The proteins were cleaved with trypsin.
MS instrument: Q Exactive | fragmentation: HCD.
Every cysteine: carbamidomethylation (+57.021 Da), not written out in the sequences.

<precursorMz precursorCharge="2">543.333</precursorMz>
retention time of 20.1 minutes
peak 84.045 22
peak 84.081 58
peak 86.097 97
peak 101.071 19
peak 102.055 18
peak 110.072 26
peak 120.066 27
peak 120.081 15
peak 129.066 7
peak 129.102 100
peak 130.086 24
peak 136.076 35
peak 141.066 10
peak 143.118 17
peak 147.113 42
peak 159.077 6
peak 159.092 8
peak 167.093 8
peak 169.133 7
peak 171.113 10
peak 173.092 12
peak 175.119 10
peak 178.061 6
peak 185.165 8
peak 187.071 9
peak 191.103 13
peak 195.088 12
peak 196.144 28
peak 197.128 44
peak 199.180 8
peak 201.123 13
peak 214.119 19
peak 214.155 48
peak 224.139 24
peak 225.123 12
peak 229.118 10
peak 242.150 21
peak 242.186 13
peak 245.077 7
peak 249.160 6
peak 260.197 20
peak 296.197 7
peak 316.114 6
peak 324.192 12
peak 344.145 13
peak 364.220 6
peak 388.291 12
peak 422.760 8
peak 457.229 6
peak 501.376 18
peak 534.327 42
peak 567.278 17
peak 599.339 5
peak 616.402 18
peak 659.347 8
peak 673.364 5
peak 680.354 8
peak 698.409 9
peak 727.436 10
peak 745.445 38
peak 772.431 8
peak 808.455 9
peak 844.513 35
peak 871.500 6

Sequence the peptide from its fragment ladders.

Since the precursor at m/z 543.333 has charge 2+, its neutral mass is 1084.651 Da.

For the y series, read from the C-terminus and start from water plus a proton (19.018):
y1 147.113: +128.095 = K
y2 260.197: +113.084 = L/I
y3 388.291: +128.094 = K
y4 501.376: +113.085 = L/I
y5 616.402: +115.026 = D
y6 745.445: +129.043 = E
y7 844.513: +99.068 = V
Delta (MH+ - last y): 241.15 = possibly L/I + Q

Putting the steps together: [241.15 Da]VEDLKLK. This is not a full sequence. Any L could be I.

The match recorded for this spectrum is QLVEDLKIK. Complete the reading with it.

QL weighs 241.143, for the gap of 241.15.
The whole peptide comes to 1084.649 Da, against 1084.651 measured.

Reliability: 99%
Fragment assignments: 147.113 is y1 | 260.197 is y2 | 388.291 is y3 | 501.376 is y4 | 616.402 is y5 | 745.445 is y6 | 844.513 is y7 | 422.760 is y7++ | 242.150 is b2 | 129.102 is y1-H2O | 130.086 is y1-NH3 | 242.186 is y2-H2O | 727.436 is y6-H2O | 364.220 is y6-H2O++ | 224.139 is b2-H2O | 225.123 is b2-NH3 | 324.192 is b3-NH3 | 567.278 is b5-H2O | 808.455 is b7-H2O | 101.071 is a1 | 214.155 is a2 | 534.327 is p-H2O++ | 201.123 is VE-CO internal | 229.118 is VE internal | 245.077 is ED internal | 344.145 is VED internal | 457.229 is LVED internal | 84.045 is immonium E-H2O | 84.081 is immonium K-NH3 | 86.097 is immonium L/I | 102.055 is immonium E